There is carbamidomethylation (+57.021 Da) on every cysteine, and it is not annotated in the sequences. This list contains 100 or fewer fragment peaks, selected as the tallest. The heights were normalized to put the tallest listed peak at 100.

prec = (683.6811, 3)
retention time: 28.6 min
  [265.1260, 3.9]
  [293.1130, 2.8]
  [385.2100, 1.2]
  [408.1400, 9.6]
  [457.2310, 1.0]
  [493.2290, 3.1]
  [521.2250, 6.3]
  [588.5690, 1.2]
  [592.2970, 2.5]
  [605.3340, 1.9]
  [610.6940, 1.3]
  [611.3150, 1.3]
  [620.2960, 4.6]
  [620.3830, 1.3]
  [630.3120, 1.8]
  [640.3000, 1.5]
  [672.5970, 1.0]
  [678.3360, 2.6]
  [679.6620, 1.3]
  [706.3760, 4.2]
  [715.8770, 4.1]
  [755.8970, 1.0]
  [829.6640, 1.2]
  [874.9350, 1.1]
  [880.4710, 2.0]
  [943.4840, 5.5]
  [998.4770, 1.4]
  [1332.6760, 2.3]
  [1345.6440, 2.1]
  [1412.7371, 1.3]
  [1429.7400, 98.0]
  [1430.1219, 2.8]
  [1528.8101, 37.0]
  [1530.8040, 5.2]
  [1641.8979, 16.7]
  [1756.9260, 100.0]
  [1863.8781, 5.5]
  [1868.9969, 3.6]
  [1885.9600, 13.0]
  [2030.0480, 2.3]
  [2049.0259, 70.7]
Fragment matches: nothing assigned
Candidate peptides: unknown
Neutral mass: 2048.021 Da

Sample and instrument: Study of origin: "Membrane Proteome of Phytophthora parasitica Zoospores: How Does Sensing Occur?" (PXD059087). Sample source (organism): Phytophthora nicotianae. Proteolytic enzyme: trypsin. MS used: timsTOF Pro.